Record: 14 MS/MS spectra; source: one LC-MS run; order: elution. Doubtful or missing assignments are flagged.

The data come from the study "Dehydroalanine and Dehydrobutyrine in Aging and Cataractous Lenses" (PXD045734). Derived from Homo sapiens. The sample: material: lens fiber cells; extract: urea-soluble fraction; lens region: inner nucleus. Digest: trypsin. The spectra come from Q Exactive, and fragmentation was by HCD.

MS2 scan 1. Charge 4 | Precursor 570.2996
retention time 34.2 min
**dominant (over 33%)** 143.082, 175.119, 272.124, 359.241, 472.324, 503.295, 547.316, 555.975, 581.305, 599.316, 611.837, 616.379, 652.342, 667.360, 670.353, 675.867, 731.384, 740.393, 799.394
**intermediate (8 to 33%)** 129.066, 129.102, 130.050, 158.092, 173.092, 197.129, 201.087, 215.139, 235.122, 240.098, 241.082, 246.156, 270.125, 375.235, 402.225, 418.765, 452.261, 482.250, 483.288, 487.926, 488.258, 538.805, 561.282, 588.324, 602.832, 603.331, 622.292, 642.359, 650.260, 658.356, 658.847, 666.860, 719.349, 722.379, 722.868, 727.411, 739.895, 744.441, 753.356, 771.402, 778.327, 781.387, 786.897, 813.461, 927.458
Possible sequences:
1. EIRAEAEQQQ(deam)QERAHLLAR isolated at M+1 [probable, 90%]
Theoretical neutral mass: 2276.1622 Da
Protein: Phakinin (BFSP2, Q13515)
Organism: Homo sapiens
Fragment ions:
- y10^2+, 611.837
- y1, 175.119
- y11^2+, 675.867
- b7, 799.394
- b6, 670.353
- b5, 599.316
- b5-H2O, 581.305
- y9^2+, 547.316
- int(AEA), 272.124
- y11-NH3^2+, 667.360
- b6-H2O, 652.342
- y12^2+ M+1, 740.393
- y12-NH3^2+, 731.384
- y3, 359.241
- y4, 472.324
- y8^2+, 483.288
- b4-H2O, 452.261
- y10-H2O^2+ M+1, 603.331
- a2, 215.139
- y10-H2O^2+, 602.832
- a7, 771.402
- y12^2+, 739.895
- int(AE), 201.087
- y7^2+, 418.765
- b8, 927.458
- b7-H2O, 781.387
- a6, 642.359
- y2, 246.156
- y1-NH3, 158.092
- int(AE-CO), 173.092
- y11-H2O^2+, 666.860
- y9-NH3^2+, 538.805

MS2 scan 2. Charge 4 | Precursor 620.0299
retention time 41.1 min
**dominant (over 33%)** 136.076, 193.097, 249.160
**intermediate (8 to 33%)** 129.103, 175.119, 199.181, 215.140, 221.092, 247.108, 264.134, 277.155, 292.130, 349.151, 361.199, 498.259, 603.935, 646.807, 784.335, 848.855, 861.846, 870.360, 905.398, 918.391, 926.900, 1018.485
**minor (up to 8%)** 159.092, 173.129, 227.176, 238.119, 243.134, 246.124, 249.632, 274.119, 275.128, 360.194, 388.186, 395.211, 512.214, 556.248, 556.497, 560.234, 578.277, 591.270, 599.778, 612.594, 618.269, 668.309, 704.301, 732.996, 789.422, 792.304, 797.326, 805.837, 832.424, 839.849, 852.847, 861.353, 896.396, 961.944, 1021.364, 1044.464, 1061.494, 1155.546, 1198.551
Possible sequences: no reliable match

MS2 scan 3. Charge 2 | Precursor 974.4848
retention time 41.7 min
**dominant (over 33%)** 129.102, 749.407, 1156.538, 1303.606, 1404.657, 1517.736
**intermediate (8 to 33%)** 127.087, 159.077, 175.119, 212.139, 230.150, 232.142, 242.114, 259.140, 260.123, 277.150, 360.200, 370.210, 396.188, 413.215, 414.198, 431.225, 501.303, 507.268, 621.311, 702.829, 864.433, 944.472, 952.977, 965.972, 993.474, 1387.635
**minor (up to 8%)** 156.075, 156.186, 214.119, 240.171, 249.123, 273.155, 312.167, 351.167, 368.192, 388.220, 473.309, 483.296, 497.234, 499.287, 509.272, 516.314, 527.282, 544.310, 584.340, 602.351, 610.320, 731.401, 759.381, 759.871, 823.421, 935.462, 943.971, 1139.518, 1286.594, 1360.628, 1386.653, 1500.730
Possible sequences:
1. TGTK(carb)ITFYEDKNFQGR [probable, 90%]
Theoretical neutral mass: 1946.9486 Da
Protein: Gamma-crystallin S (CRYGS, P22914)
Organism: Homo sapiens
Fragment ions:
- y11, 1404.657
- y9, 1156.538
- y6, 749.407
- y10, 1303.606
- y12, 1517.736
- y8, 993.474
- b4-H2O, 413.215
- y7, 864.433
- b4, 431.225
- y4, 507.268
- y5, 621.311
- b3, 260.123
- y2, 232.142
- p-NH3^2+, 965.972
- b3-H2O, 242.114
- y1, 175.119
- b4-NH3, 414.198
- y3, 360.200
- b2, 159.077
- y11-NH3, 1387.635
- y11^2+, 702.829
- b5-NH3, 527.282
- int(TK(carb)), 273.155
- y10-NH3, 1286.594
- y12^2+, 759.381
- int(TF), 249.123
- a5, 516.314
- y9-NH3, 1139.518
- y11-H2O, 1386.653
- b5, 544.310

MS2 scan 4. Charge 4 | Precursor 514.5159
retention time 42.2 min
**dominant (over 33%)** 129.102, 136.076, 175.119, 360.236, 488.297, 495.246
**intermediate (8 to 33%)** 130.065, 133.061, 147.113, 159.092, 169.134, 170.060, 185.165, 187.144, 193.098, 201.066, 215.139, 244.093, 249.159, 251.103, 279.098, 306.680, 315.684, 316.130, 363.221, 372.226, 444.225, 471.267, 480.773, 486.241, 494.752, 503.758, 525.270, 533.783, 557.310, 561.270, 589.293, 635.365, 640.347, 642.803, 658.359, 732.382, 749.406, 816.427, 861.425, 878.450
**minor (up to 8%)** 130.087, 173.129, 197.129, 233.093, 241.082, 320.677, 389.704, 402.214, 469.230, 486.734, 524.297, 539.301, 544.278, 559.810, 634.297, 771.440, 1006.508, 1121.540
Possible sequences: unknown

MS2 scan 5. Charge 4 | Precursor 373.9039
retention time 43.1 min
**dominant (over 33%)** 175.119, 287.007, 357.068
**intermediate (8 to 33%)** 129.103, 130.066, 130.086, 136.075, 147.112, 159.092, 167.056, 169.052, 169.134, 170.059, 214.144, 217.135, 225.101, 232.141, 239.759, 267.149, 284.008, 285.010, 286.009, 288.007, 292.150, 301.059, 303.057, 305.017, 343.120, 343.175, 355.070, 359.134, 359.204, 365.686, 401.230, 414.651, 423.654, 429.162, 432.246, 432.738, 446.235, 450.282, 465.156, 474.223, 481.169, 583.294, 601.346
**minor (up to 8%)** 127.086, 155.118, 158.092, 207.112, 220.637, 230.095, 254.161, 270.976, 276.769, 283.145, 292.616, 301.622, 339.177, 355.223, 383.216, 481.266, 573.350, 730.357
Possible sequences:
1. M(ox)VVWDEDGFQGR plus a calcium ion in place of two protons (+37.947 Da), site not determined [unlikely, 30%]
2. MVVW(ox)DEDGFQGR, carrying a calcium ion in place of two protons (+37.947 Da) at an undetermined site [unlikely, 10%]
3. something unlisted [possible, 60%]
Localization is not certain.
Fragment ions for the leading candidate:
- y1, 175.119
- imm(W), 159.092
- y3-NH3, 343.175
- y2, 232.141
- y6^2+, 359.134
- y8^2+, 481.169
- y7-H2O^2+, 414.651
- y7^2+, 423.654
- y1-NH3, 158.092

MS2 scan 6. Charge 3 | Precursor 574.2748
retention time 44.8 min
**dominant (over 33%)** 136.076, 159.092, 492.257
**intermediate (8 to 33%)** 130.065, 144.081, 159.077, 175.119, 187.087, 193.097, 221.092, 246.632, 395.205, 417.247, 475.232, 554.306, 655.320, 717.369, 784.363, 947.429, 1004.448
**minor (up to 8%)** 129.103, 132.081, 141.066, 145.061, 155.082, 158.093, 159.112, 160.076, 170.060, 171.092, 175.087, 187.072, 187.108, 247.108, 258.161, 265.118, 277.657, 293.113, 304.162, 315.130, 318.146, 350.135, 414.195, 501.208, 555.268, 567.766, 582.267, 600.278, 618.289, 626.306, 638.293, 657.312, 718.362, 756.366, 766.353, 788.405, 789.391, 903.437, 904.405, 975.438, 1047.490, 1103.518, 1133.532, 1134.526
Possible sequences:
1. VSSGTWVGYQ(deam)YPGYR [confident, 99%]
Theoretical neutral mass: 1719.7893 Da
Protein: Beta-crystallin B1 (CRYBB1, P53674)
Organism: Homo sapiens
Fragment ions:
- imm(Y), 136.076
- y4, 492.257
- imm(W), 159.092
- y5, 655.320
- y8, 1004.448
- y1, 175.119
- y6, 784.363
- int(GY-CO), 193.097
- y4^2+, 246.632
- y4-NH3, 475.232
- y3, 395.205
- y7, 947.429
- int(GY), 221.092
- int(GT), 159.077
- b6-H2O, 600.278
- int(YQ(deam)-CO), 265.118
- a2, 159.112
- int(GT-H2O), 141.066
- b2, 187.108
- int(YQ(deam)), 293.113
- y9, 1103.518
- b6, 618.289
- y1-NH3, 158.093
- int(YPG), 318.146
- int(GYQ(deam)), 350.135
- b8-H2O, 756.366
- y5-NH3, 638.293
- int(PG), 155.082
- int(SG), 145.061
- b5-H2O, 414.195

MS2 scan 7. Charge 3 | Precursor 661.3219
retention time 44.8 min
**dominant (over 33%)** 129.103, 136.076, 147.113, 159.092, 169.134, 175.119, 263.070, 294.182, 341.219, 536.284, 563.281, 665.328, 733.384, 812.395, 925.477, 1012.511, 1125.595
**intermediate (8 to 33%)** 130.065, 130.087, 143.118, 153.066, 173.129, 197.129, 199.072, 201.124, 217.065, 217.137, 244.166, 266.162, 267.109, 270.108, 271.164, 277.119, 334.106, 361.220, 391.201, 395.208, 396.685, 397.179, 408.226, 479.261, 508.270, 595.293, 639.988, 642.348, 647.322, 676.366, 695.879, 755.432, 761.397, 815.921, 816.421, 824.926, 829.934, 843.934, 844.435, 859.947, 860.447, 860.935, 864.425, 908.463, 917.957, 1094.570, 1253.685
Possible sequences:
1. M(ox)DAQEHKISLFEGANFK isolated at M+1 [possible, 50%]
2. M(ox)DAQ(deam)EHKISLFEGANFK [possible, 40%]
The extra dalton could be deamidation or an isotope peak.
Protein: Beta-crystallin B1 (CRYBB1, P53674)
Organism: Homo sapiens
Fragment ions for the leading candidate:
- y7, 812.395
- y1-H2O, 129.103
- y9, 1012.511
- y5, 536.284
- y6, 665.328
- b2, 263.070
- y10, 1125.595
- y2, 294.182
- y8, 925.477
- y1, 147.113
- y3, 408.226
- y15^2+ M+1, 860.447
- b3, 334.106
- b2-CH4SO, 199.072
- y1-NH3, 130.087
- y12^2+, 695.879
- b3-CH4SO, 270.108
- y15^2+, 859.947
- y11, 1253.685
- y6-H2O, 647.322
- y3-NH3, 391.201
- y14-NH3^2+ M+1, 816.421
- y4, 479.261
- y14-NH3^2+, 815.921

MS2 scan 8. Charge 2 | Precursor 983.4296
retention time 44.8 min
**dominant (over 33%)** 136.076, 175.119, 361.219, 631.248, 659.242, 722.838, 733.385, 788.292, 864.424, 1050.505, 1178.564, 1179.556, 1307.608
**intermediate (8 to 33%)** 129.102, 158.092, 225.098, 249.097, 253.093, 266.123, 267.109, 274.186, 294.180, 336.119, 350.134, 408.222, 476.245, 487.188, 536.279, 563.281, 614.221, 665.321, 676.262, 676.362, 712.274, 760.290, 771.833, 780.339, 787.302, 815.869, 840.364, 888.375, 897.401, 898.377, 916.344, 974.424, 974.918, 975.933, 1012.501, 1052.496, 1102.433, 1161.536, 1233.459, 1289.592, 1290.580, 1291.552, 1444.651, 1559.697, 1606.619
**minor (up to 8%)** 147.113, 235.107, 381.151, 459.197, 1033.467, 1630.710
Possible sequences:
1. GDYADHQ(deam)QWMGLSDSVR [possible, 50%]
2. GDYADHQQ(deam)WMGLSDSVR [possible, 45%]
Localization is not certain.
Protein: Gamma-crystallin D (CRYGD, P07320)
Organism: Homo sapiens
Fragment ions for the leading candidate:
- y3, 361.219
- y9, 1050.505
- imm(Y), 136.076
- y7, 733.385
- y11, 1307.608
- y8, 864.424
- y1, 175.119
- b6, 659.242
- y10, 1178.564
- a6, 631.248
- y12^2+, 722.838
- b7, 788.292
- y5, 563.281
- p-NH3^2+, 974.918
- b8, 916.344
- y15^2+, 897.401
- y13, 1559.697
- b3, 336.119
- int(DH), 253.093
- y10-NH3, 1161.536
- int(HQ(deam)), 267.109
- y11-NH3, 1290.580
- p-H2O^2+, 974.424
- b9, 1102.433
- y4, 476.245
- b10, 1233.459
- int(DYA), 350.134
- a7, 760.290
- y1-NH3, 158.092
- int(DH-CO), 225.098
- y11-H2O, 1289.592
- y6, 676.362
- y2, 274.186
- y14^2+, 815.869
- y13-NH3^2+, 771.833
- int(YA), 235.107

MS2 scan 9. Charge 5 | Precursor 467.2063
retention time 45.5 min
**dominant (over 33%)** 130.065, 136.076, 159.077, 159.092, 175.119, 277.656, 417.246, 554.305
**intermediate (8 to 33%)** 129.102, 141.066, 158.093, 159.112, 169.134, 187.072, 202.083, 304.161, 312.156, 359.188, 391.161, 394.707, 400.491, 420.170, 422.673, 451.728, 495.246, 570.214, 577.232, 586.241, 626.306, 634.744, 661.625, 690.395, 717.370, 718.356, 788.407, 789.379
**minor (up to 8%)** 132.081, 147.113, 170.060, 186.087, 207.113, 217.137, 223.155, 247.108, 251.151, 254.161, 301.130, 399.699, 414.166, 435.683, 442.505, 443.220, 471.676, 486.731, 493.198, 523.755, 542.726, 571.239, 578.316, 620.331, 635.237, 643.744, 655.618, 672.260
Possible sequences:
1. GEYPRWDAWSGSNAYHIER, carrying a potassium ion in place of a proton (+37.956 Da) at an undetermined site [probable, 90%]
Protein: Beta-crystallin A3 (CRYBA1, P05813)
Organism: Homo sapiens
Fragment ions:
- imm(Y), 136.076
- y4, 554.305
- y3, 417.246
- y4^2+, 277.656
- imm(W), 159.092
- a2, 159.077
- y1, 175.119
- y2, 304.161
- y5, 717.370
- b2, 187.072
- y5^2+, 359.188
- y6^2+, 394.707
- y7^2+, 451.728
- y1-NH3, 158.093
- y8^2+, 495.246
- int(SN), 202.083
- y6, 788.407
- y16^3+, 661.625
- b10-H2O^2+, 634.744
- b7^2+, 471.676
- y7-NH3^2+, 443.220
- int(YH), 301.130
- y9^2+, 523.755
- int(PR), 254.161
- b10-NH3^2+, 635.237
- int(HI-CO), 223.155
- int(NA), 186.087
- b11^2+, 672.260
- y8-NH3^2+, 486.731
- int(HI), 251.151

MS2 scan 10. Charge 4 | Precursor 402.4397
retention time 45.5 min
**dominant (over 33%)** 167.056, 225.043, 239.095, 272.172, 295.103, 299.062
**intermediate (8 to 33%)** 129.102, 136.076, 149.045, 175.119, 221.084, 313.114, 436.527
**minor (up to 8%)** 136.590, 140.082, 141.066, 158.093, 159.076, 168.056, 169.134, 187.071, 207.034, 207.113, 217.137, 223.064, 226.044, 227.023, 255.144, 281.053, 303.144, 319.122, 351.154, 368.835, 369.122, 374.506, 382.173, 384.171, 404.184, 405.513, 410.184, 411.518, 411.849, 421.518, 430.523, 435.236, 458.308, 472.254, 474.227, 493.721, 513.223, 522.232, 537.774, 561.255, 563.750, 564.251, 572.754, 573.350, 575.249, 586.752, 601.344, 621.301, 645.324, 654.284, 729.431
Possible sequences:
1. GEMFILEKGEYPR with a potassium ion in place of a proton (+37.956 Da) (unlocalised) [probable, 90%]
Protein: Beta-crystallin B1 (CRYBB1, P53674)
Organism: Homo sapiens
Fragment ions:
- y2, 272.172
- y1, 175.119
- imm(Y), 136.076
- b10^2+, 586.752
- y2-NH3, 255.144
- y2^2+, 136.590
- b8^2+, 493.721
- a2, 159.076
- b2, 187.071
- y1-NH3, 158.093
- b9-H2O^2+, 513.223
- y3, 435.236
- y5, 621.301
- b9^2+, 522.232
- y11^3+, 474.227
- y10^2+, 645.324

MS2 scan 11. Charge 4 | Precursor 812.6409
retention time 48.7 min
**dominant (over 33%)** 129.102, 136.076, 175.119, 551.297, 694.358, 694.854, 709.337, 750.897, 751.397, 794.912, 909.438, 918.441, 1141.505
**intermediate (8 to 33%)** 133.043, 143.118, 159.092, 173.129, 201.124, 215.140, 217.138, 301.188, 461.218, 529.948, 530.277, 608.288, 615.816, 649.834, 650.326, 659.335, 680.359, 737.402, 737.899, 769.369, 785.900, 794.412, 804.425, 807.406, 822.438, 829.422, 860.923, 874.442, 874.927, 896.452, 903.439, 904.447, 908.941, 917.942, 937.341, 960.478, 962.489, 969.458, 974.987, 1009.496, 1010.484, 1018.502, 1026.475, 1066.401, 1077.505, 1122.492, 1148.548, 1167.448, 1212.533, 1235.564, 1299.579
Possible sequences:
1. RYRLPSNVDQ(deam)SALSC(cam)SLSADGM(ox)LTFC(cam)GPK [probable, 90%]
2. RYRLPSN(deam)VDQSALSC(cam)SLSADGM(ox)LTFC(cam)GPK [unlikely, 5%]
Localization is not certain.
Theoretical neutral mass: 3246.5108 Da
Protein: Alpha-crystallin A chain (CRYAA, P02489)
Organism: Homo sapiens
Fragment ions for the leading candidate:
- b12^2+, 694.854
- b13^2+, 751.397
- b16^2+, 918.441
- imm(Y), 136.076
- y10, 1141.505
- b9^2+, 551.297
- y6, 709.337
- b16-H2O^2+, 909.438
- b14^2+, 794.912
- y1-H2O, 129.102
- b14-H2O^2+, 785.900
- y10-CH4SO, 1077.505
- y12, 1299.579
- y5, 608.288
- y11, 1212.533
- int(LS), 201.124
- b15^2+, 874.927
- b11^2+, 659.335
- y4, 461.218
- y3, 301.188
- y21-H2O^2+, 1122.492
- b17^3+, 650.326
- imm(C(cam)), 133.043
- b18-H2O^2+, 1009.496
- b14^3+, 530.277
- y9, 1026.475
- b18^2+, 1018.502
- int(LS-CO), 173.129
- b17^2+, 974.987
- b10^2+, 615.816
- y11-CH4SO, 1148.548
- y8, 969.458
- int(LT), 215.140

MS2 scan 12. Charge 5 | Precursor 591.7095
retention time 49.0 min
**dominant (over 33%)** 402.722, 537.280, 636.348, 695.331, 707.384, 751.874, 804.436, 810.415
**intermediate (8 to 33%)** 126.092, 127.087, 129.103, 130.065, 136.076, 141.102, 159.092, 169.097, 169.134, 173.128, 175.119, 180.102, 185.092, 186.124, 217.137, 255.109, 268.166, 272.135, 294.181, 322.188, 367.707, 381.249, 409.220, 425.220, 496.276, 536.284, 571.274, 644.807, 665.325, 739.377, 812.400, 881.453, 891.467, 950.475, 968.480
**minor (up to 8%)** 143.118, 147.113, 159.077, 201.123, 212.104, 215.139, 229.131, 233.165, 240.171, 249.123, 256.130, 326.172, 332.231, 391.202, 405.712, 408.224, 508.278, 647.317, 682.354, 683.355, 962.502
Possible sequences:
1. LMSFRPIKM(ox)DAQEHKISLFEGANFK isolated at M+1 [possible, 45%]
2. LM(ox)SFRPIKMDAQEHKISLFEGANFK isolated at M+1 [unlikely, 30%]
3. LMSFRPIKMDAQEH(ox)KISLFEGANFK isolated at M+1 [unlikely, 5%]
4. something unlisted [unlikely, 20%]
Localization is not certain.
Protein: Beta-crystallin B1 (CRYBB1, P53674)
Organism: Homo sapiens
Fragment ions for the leading candidate:
- y1-H2O, 129.103
- y5, 536.284
- y6, 665.325
- a2, 217.137
- y7, 812.400
- y2, 294.181
- y6-H2O, 647.317
- y3, 408.224
- y1, 147.113
- b16-H2O^2+, 962.502
- y3-NH3, 391.202

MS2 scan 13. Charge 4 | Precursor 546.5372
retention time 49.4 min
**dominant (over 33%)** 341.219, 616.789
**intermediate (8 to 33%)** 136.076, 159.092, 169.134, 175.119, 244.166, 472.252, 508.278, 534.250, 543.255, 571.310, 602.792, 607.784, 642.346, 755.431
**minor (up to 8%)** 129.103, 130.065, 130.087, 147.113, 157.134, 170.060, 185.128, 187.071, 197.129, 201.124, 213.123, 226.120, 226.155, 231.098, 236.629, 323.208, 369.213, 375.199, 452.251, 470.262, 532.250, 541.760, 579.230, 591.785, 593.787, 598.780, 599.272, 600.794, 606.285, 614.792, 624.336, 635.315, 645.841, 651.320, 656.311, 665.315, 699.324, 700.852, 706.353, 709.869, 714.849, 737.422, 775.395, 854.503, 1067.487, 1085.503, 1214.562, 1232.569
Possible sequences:
1. DKQW(kyn)HLEGSFPVLATEPPK [probable, 85%]
2. something unlisted [unlikely, 15%]
Theoretical neutral mass: 2182.1059 Da
Protein: Beta-crystallin B1 (CRYBB1, P53674)
Organism: Homo sapiens
Fragment ions:
- y3, 341.219
- b10^2+, 616.789
- y6, 642.346
- y7, 755.431
- y2, 244.166
- b10-H2O^2+, 607.784
- y5, 571.310
- imm(W), 159.092
- b9^2+, 543.255
- int(PV-CO), 169.134
- b9-H2O^2+, 534.250
- y1-H2O, 129.103
- b11^2+, 665.315
- y4-H2O, 452.251
- b10, 1232.569
- y1, 147.113
- y6-H2O, 624.336
- y3-H2O, 323.208
- b12^2+, 714.849
- int(PV), 197.129
- b9, 1085.503
- int(LA), 185.128
- b11-H2O^2+, 656.311
- y4, 470.262
- y7-H2O, 737.422
- y2-H2O, 226.155
- y7-H2O^2+, 369.213
- int(LA-CO), 157.134
- b9-H2O, 1067.487
- int(TE), 231.098
- b2-H2O, 226.120
- y8, 854.503
- int(EG), 187.071
- b5, 699.324
- b10-H2O, 1214.562
- y1-NH3, 130.087

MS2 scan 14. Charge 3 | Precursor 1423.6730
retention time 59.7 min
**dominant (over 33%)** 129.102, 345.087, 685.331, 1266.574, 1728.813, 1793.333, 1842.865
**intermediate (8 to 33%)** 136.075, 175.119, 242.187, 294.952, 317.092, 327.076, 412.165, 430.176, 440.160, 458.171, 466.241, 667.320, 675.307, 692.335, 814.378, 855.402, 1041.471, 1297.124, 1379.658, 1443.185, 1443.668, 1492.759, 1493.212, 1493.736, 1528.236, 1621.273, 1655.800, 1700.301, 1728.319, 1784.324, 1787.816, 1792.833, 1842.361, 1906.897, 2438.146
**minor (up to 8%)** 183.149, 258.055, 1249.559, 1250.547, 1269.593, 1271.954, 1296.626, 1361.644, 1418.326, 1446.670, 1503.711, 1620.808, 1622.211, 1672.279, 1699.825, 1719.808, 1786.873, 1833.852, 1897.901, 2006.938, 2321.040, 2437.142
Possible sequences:
1. C(cam)N(-nh3)SIKVEGGTWAVYERPNFAGYMYILPQGEYPEYQR [likely, 75%]
2. something unlisted [unlikely, 25%]
Fragment ions:
- y10, 1266.574
- y30^2+ M+1, 1793.333
- y31^2+ M+1, 1842.865
- y29^2+ M+1, 1728.813
- b3, 345.087
- b6, 685.331
- y11, 1379.658
- a4, 430.176
- b4, 458.171
- y6, 855.402
- y30^2+, 1792.833
- b4-H2O, 440.160
- y1, 175.119
- y31^2+, 1842.361
- b6-H2O, 667.320
- y5, 692.335
- y12, 1492.759
- y8, 1041.471
- y29^2+, 1728.319
- b26-H2O^2+, 1493.212
- y3, 466.241
- b7, 814.378
- y30-NH3^2+, 1784.324
- y5-NH3, 675.307
- a3, 317.092
- b3-H2O, 327.076
- y13, 1655.800
- int(IK), 242.187
- imm(Y), 136.075
- b2, 258.055
- y32-NH3^2+, 1897.901
- y10-NH3, 1249.559
- y28^2+, 1699.825
- y21^2+, 1296.626
- y14, 1786.873
- y29-NH3^2+, 1719.808
- y11-H2O, 1361.644
- y16, 2006.938
- y19-H2O, 2321.040
- b16, 1833.852